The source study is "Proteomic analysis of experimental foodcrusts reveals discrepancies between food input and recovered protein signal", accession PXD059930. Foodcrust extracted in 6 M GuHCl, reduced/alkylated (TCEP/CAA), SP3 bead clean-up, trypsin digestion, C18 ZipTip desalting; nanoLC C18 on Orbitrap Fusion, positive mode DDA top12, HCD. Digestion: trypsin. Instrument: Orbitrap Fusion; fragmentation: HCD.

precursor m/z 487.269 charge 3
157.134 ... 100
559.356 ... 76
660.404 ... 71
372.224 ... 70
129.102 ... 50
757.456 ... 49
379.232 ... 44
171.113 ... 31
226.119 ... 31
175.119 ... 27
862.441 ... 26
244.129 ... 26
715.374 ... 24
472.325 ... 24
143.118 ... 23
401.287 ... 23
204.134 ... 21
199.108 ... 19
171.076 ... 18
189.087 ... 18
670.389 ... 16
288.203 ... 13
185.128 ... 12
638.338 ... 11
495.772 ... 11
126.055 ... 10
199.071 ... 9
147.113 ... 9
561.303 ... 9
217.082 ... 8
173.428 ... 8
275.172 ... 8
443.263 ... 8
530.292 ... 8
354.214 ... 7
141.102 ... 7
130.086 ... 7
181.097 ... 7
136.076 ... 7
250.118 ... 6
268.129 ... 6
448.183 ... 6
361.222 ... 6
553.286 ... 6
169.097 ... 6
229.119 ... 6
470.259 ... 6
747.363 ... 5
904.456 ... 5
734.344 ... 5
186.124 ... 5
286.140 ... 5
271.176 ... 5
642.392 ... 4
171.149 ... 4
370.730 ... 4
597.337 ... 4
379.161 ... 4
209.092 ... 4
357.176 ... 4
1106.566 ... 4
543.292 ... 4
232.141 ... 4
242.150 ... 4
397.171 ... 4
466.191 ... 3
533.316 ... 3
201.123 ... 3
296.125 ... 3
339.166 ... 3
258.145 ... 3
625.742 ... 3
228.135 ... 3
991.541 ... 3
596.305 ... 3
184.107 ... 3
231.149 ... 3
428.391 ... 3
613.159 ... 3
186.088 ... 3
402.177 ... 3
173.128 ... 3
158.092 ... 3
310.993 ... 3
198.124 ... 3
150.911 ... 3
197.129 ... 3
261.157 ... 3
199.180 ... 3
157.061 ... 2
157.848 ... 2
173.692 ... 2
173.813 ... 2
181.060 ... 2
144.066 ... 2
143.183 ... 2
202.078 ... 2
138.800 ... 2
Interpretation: AIGIDKFGQSAPAGK, 0.99
Mods: none | Molecular formula: C65H106N18O20 | Monoisotopic mass: 1458.7831 Da | Intensity explained: 37% | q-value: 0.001 | Protein match: transketolase (BVRB_3g055740, A0A0J8FJ23) | Order taken from the database: A1-I2, G8-Q9
Peak annotations: 147.113 (y1) | 204.134 (y2) | 275.172 (y3) | 372.224 (y4) | 443.263 (y5) | 530.292 (y6) | 715.374 (y8) | 862.441 (y9) | 495.772 (y10^2) | 553.286 (y11^2) | 638.338 (y13^2) | 185.128 (b2) | 242.150 (b3) | 470.259 (b5) | 129.102 (y1-18) | 130.086 (y1-17) | 186.124 (y2-18) | 258.145 (y3-17) | 354.214 (y4-18) | 157.134 (a2) | 226.119 (int(PAG)) | 286.140 (int(GID))